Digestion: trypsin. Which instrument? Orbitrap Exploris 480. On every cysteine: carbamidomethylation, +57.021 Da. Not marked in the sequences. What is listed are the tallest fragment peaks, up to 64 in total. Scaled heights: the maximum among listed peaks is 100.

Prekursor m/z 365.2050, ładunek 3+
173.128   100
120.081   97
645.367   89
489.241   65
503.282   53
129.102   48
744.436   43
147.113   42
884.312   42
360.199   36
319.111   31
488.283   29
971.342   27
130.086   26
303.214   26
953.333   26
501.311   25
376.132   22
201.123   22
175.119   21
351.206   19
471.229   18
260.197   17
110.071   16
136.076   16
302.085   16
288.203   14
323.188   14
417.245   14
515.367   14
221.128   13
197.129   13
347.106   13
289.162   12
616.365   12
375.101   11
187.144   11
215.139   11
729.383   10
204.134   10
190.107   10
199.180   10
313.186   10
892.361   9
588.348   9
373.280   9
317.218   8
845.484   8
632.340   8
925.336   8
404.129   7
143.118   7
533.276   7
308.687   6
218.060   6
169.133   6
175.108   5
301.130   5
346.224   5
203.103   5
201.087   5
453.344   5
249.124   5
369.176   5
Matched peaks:
- 120.081: F immonium
- 175.119: y1
- 221.128: a2
- 249.124: b2
- 303.214: y2
- 323.188: y6 2+
- 588.348: y5
- 645.367: y6
- 744.436: y7
- 845.484: y8
Top hit: FTTVGGIDKR (secure)
Elemental formula: C48H80N14O15
Error: +0.4 ppm
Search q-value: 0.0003
Residues the ladder does not order: F1-T2, G6-D8